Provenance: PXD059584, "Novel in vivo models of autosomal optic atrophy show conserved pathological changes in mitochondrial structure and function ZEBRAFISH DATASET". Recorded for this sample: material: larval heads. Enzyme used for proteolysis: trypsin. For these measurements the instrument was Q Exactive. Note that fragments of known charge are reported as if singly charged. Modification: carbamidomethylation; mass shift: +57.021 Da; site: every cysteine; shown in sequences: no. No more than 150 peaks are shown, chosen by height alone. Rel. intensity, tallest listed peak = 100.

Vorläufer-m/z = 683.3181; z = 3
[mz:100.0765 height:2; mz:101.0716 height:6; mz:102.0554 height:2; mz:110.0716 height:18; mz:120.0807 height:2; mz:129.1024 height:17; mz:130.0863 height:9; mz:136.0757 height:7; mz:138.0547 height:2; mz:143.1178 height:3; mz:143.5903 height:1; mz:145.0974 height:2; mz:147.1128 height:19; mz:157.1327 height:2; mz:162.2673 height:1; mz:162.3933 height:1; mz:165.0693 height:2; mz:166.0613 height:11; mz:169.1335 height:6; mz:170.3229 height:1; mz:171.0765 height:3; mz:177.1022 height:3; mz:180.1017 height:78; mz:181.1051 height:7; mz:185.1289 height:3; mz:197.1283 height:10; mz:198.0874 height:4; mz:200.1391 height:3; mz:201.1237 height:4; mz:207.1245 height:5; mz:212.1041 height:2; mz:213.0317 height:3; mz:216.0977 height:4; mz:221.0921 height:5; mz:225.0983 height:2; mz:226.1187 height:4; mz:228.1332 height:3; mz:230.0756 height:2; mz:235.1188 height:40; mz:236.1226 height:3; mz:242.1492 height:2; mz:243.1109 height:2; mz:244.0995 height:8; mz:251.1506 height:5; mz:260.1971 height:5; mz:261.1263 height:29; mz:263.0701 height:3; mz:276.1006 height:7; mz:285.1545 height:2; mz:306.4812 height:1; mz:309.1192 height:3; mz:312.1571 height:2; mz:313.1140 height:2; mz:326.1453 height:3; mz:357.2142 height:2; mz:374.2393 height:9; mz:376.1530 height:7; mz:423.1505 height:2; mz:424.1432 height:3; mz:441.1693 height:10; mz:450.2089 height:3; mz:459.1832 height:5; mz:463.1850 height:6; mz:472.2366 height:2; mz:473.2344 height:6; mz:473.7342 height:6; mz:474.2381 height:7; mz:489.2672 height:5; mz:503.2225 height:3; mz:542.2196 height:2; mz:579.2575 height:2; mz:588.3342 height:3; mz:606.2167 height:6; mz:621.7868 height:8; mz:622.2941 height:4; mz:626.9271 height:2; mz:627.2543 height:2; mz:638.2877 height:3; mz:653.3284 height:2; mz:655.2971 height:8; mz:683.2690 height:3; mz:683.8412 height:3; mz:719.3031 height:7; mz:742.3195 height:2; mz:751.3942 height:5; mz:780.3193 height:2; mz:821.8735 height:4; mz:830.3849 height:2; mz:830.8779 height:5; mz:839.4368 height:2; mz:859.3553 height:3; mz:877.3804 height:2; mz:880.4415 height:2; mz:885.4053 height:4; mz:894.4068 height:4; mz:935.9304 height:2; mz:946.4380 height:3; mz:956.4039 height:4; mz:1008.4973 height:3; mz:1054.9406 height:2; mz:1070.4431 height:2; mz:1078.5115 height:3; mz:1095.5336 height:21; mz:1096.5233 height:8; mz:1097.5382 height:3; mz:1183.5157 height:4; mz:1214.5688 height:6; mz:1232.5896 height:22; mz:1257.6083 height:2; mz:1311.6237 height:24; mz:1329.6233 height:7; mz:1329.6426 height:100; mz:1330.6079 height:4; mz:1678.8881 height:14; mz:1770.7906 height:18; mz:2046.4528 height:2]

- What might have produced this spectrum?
  IM(ox)QNTDPHSQEYVDNLK, 0.99

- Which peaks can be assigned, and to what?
  101.0716 (imm Q) | 102.0554 (imm E) | 110.0716 (imm H) | 129.1024 (y1-H2O) | 130.0863 (y1-NH3) | 136.0757 (imm Y) | 147.1128 (y1) | 197.1283 (b2-CH4SO) | 198.0874 (internal NT-H2O) | 200.1391 (internal NL-CO) | 207.1245 (internal PH-CO) | 216.0977 (internal NT) | 225.0983 (internal HS) | 228.1332 (internal NL) | 230.0756 (internal DN) | 235.1188 (internal PH) | 236.1226 (internal PH isotope) | 243.1109 (internal QN) | 260.1971 (y2) | 261.1263 (b2) | 276.1006 (internal M(ox)Q) | 357.2142 (y3-NH3) | 374.2393 (y3) | 450.2089 (internal PHSQ) | 459.1832 (internal QNTD) | 472.2366 (y4-NH3) | 489.2672 (y4) | 503.2225 (b4) | 588.3342 (y5) | 719.3031 (b6) | 742.3195 (internal PHSQEY) | 751.3942 (y6) | 821.8735 (y14-NH3++) | 830.3849 (y14++) | 880.4415 (y7) | 885.4053 (y15-H2O++) | 894.4068 (y15++) | 1008.4973 (y8) | 1078.5115 (y9-NH3) | 1095.5336 (y9) | 1214.5688 (y10-H2O) | 1232.5896 (y10) | 1311.6237 (y11-H2O) | 1329.6426 (y11) | 1770.7906 (y15-NH3)

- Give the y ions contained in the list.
  y1, y2, y3, y4, y5, y6, y7, y8, y9, y10, y11, y14 and y15.

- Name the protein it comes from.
  Eukaryotic translation initiation factor 3 subunit C (eif3c, Q6PFQ2), residues 458 to 474.

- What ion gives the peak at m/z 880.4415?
  The signal at m/z 880.4415 is annotated y7: the last 7 residues (EYVDNLK), charge 1+.

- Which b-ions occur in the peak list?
  b2, b4 and b6.